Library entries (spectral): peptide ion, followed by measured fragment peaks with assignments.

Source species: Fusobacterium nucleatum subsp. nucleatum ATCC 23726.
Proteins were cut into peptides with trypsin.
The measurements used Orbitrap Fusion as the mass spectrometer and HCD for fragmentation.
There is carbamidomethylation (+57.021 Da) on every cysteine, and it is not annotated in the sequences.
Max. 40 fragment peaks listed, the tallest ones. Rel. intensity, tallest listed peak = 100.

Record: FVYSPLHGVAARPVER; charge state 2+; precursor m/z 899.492
149.1709 29%
149.1805 22%
173.4540 22%
175.1192 99% <y1>
186.0876 28%
213.1602 23%
219.1496 66% <a2>
229.1187 23% <internal-VE>
247.1446 68% <b2>
261.1564 29%
328.1877 28%
360.2252 21%
376.1875 28%
410.2090 23% <b3>
427.2563 66%
441.2720 20%
447.2714 30%
500.2846 60% <y4>
518.3085 39%
537.7953 35% <y10-NH3++>
540.3418 33%
546.3084 30% <y10++>
642.8649 24% <y12-NH3++>
651.3777 80% <y12++>
694.8937 36% <y13++>
776.4257 41% <y14++>
781.4350 28% <y7-NH3>
798.4514 37%
834.4470 22%
890.4896 41% <parent-H2O++>
890.9842 100% <parent-NH3++>
894.5172 26%
937.5242 73% <y9-NH3>
954.5504 32% <y9>
1074.5833 31% <y10-NH3>
1201.5356 85%
1284.7196 36% <y12-NH3>
1298.7042 22% <b12>
1301.7462 23% <y12>
1623.8673 27% <b15>
Confidence: very strong

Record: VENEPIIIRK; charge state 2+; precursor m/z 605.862
110.0713 6%
129.1023 12% <y1-H2O>
130.0863 6% <y1-NH3>
136.0757 20%
147.1128 10% <y1>
183.1129 6%
183.1494 7% <internal-PI-CO>
199.0716 4%
200.1396 4%
201.1236 53% <a2>
211.1443 6% <internal-PI>
216.0982 9% <internal-EN-CO>
226.0825 16% <internal-EN-H2O>
227.1142 5%
229.1186 51% <b2>
244.0932 18% <internal-EN>
247.1080 4%
251.1503 5%
263.1394 8%
265.1188 8%
284.1723 8%
303.2145 6% <y2>
324.2286 6% <internal-PII>
338.0987 5%
343.1619 18% <b3>
370.2639 11% <y6++>
416.2986 9% <y3>
459.1411 4%
529.3831 16% <y4>
593.4144 5% <internal-PIIIR>
611.4251 26%
642.4673 9% <y5>
722.4928 7% <y6-NH3>
739.5206 100% <y6>
854.5117 8%
868.5626 11% <y7>
884.4496 7%
965.5802 7% <y8-NH3>
982.6061 29% <y8>
1111.6483 7% <y9>
Confidence: very strong